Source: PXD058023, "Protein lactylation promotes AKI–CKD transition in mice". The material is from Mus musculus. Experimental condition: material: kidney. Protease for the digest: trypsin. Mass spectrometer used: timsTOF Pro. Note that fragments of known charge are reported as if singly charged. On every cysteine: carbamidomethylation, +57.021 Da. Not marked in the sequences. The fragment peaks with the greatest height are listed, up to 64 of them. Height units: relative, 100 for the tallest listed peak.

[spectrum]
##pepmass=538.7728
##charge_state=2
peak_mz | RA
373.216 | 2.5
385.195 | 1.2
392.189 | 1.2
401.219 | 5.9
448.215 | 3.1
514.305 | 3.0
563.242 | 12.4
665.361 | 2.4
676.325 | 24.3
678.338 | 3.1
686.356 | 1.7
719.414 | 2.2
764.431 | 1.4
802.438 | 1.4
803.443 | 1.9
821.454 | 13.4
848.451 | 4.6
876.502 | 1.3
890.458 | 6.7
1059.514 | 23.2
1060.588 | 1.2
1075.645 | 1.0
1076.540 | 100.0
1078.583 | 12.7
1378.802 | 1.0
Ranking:
1. WK[hydroxyisobutyryl]IDGSER	0.90
Modifications: hydroxyisobutyrylation on K2
Calculated mass: 1075.5298 Da
Share of listed intensity explained: 67%
Cleavages seen: 5 of 7
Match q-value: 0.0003
Observed mass: 1075.531 Da
Residues whose order the peaks leave open: S6-R8
Ion assignments:
mz,ion
401.219,b2
448.215,y4
514.305,b3
563.242,y5
676.325,y6
686.356,b5
890.458,y7
1076.540,precursor